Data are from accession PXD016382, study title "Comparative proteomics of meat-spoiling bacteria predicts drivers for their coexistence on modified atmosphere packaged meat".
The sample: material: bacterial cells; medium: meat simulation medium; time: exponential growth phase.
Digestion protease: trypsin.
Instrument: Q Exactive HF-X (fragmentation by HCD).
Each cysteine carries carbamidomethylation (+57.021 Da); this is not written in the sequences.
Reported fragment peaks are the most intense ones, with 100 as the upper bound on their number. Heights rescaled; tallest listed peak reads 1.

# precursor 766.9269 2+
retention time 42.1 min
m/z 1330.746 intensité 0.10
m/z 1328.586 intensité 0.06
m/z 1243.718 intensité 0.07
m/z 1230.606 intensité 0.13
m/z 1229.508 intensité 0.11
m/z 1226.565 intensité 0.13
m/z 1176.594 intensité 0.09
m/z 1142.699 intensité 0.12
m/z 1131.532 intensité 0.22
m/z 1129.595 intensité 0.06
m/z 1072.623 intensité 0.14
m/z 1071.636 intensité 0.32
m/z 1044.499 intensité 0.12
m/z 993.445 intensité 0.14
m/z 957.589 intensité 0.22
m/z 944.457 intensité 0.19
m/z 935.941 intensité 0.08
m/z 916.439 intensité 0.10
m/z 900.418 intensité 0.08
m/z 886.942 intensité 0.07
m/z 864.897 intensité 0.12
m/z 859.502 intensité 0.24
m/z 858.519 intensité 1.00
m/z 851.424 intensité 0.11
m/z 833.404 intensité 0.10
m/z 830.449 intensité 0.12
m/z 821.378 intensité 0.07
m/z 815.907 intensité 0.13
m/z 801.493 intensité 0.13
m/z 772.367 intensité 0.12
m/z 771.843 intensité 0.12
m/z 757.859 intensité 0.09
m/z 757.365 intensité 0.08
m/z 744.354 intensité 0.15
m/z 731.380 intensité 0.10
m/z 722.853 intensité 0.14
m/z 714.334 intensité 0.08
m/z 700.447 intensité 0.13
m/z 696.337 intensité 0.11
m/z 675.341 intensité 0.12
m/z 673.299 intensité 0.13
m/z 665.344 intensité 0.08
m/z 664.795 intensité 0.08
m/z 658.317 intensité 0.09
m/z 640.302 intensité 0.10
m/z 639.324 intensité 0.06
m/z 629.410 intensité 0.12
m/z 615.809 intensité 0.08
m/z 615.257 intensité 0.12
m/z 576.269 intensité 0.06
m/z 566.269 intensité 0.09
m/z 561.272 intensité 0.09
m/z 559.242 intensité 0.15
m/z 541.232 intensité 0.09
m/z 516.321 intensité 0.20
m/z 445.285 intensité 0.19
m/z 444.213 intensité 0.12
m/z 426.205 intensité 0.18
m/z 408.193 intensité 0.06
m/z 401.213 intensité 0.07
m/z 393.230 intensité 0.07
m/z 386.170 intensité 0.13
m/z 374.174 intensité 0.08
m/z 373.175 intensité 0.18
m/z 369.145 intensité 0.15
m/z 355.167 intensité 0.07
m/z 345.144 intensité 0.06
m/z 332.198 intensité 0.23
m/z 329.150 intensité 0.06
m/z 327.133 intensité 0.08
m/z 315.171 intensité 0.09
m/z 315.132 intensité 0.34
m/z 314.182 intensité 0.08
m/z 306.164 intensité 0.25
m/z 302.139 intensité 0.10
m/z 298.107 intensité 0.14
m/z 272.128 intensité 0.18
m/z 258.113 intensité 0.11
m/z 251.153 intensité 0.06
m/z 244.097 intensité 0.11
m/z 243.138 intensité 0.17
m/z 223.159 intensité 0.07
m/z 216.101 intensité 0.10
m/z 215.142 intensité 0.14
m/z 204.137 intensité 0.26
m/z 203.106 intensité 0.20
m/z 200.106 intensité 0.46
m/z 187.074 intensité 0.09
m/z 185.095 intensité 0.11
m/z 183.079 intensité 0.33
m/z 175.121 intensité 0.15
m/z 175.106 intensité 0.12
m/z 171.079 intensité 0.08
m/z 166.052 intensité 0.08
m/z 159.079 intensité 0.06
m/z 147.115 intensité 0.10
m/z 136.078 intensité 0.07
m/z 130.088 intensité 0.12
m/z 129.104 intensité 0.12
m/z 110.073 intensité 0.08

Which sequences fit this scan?
TTSTANVGTALALQGK (0.99)

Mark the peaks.
y1-H2O at 129.104, y1-NH3 at 130.088, y1 at 147.115, b2-H2O at 185.095, b2 at 203.106, y2 at 204.137, b3-H2O at 272.128, y3-NH3 at 315.171, y3 at 332.198, b4-H2O at 373.175, int(STAN) at 374.174, b5-H2O at 444.213, y4 at 445.285, y5 at 516.321, b6-NH3 at 559.242, b6 at 576.269, y6 at 629.410, b7-NH3 at 658.317, b7 at 675.341, y7 at 700.447, y8 at 801.493, b9 at 833.404, y9 at 858.519, y10 at 957.589, y11 at 1071.636, y13 at 1243.718, y14 at 1330.746